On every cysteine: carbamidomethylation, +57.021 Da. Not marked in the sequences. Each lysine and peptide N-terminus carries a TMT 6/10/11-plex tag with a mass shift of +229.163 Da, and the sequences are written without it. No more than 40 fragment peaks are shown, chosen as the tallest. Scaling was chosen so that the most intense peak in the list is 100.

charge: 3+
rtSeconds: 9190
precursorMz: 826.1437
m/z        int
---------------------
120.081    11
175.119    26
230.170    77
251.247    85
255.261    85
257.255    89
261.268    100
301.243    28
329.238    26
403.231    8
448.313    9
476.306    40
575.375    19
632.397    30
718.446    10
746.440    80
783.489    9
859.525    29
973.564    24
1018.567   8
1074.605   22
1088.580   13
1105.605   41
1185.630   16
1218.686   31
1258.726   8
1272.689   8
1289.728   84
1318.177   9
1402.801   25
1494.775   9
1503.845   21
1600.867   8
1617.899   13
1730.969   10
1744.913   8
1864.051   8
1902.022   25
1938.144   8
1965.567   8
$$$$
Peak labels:
1289.728: y9
746.440: b5
230.170: intact tag
1105.605: y7
476.306: b2
1218.686: y8
632.397: b4
859.525: b6
301.243: a1
175.119: y1
329.238: b1
1402.801: y10
1902.022: y15
973.564: b7
1074.605: b8
1503.845: y11
575.375: b3
1617.899: y12
1088.580: y7-NH3
120.081: imm. F
1730.969: y13
718.446: a5
448.313: a2
1018.567: y6
1272.689: y9-NH3
1258.726: b10
403.231: y3
1600.867: y12-NH3
Peptide: VFVGNLNTIAISKEEVER
Est. probability: 99%
Next best: none close
Modified residues: only the fixed ones | Chemical formula: C105[13C]8H188N26[15N]2O33 | Theoretical neutral mass: 2475.4103 Da | Error: -0.4 ppm | Share of listed intensity explained: 63% | From protein: RRM domain-containing protein (MGAL_10B048552, A0A8B6E7S3) | Location: 72-89 | Taxon: Mytilus galloprovincialis

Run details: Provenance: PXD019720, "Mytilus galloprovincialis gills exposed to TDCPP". Species of origin: Mytilus galloprovincialis. Conditions of this sample: run type: fraction series; material: gills; mixed conditions: control, solvent control (acetone) and TDCPP 10 µg/L at 7 and 28 days; extract: high pH reversed-phase peptide fraction; fraction: fraction 7. Digestion of the proteins employed trypsin. Measurements were performed with LTQ Orbitrap Elite as the instrument.